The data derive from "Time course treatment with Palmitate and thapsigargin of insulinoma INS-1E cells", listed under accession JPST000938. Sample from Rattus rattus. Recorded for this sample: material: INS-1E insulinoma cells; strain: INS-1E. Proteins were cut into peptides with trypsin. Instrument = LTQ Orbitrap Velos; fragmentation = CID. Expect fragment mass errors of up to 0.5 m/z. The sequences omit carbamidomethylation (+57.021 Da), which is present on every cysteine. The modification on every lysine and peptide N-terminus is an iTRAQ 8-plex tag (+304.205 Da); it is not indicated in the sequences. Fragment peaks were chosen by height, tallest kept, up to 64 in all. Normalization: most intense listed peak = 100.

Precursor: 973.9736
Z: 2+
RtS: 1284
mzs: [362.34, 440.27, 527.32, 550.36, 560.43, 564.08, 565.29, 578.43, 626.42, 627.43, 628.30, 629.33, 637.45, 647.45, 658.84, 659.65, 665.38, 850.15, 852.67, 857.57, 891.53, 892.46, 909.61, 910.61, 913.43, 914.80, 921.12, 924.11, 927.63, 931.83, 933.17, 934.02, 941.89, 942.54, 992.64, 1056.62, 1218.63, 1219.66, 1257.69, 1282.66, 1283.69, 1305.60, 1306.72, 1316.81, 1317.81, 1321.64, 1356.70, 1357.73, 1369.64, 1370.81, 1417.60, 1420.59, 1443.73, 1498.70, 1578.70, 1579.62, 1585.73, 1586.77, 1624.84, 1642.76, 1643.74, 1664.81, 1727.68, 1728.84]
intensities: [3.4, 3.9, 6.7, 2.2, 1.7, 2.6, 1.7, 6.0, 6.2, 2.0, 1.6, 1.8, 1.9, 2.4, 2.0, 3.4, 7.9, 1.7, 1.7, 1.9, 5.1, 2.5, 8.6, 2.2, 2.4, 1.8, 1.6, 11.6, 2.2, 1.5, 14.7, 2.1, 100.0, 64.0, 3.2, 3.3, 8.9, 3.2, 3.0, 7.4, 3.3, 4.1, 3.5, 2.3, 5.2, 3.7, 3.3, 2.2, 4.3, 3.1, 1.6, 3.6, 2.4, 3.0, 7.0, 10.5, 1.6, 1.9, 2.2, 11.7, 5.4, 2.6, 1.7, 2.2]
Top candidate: GSESPEM(ox)GPEVSPAPR
Match probability: 99%
Runners-up: none found
PTMs: oxidation on M7; Cleavages seen: 9 of 15; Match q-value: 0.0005; Source protein: Regulatory factor X5 (Rfx5, A0ABK0L0N8); Position in protein: 216-231; Observed mass: 1945.933 Da
Assigned peaks:
  909.61 y9
  665.38 b4
  1282.66 y12
  527.32 y5
  626.42 y6
  578.43 b3
  1369.64 y13
  440.27 y4
  1321.64 b10
  1420.59 b11
  362.34 b1
  1056.62 y10
  1283.69 y12 M+1
  1370.81 y13 M+1
  1498.70 y14
  647.45 b4-18
  910.61 y9 M+1
  550.36 a3
  627.43 y6 M+1
  1586.77 b13-18